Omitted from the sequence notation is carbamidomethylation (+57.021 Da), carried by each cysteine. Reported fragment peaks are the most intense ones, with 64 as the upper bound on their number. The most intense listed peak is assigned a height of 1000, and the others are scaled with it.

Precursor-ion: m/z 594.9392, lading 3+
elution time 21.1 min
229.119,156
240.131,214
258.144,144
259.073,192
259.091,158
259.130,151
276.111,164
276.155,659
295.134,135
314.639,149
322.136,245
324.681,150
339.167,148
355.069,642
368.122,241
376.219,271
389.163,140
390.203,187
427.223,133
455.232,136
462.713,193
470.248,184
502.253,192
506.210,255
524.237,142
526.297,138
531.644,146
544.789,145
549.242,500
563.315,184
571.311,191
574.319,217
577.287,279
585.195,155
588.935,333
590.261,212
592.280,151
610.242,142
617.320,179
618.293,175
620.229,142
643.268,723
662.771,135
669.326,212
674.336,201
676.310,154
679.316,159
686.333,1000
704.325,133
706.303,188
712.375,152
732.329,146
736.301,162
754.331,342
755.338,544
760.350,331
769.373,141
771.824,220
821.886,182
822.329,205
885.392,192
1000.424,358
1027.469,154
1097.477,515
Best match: KLAEEDPDEIHDDEK (confidence 0.99)
Formula: C74H115N19O32
Monoisotopic mass: 1781.7956 Da
Cleavages seen: 8 of 14
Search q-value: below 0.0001
Order not shown by the fragments: K1-E5, E14-K15
Peak labels:
b6 686.33
y5 643.27
y2 276.16
y9 1097.48
y9^2 549.24
y8 1000.42
b13^2 754.33
precursor-H2O^3 588.94
y4 506.21
y5^2 322.14
int HDD 368.12
y7 885.39
b5 571.31
b9 1027.47
y2-NH3 259.13
y2-H2O 258.14
y11-NH3^2 662.77

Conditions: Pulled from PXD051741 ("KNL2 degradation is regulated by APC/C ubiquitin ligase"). Derived from Arabidopsis thaliana. The sample: extract: IgG bead affinity purification, in-gel tryptic digest. Proteolysis was carried out with trypsin. Tandem mass spectra were obtained on maXis.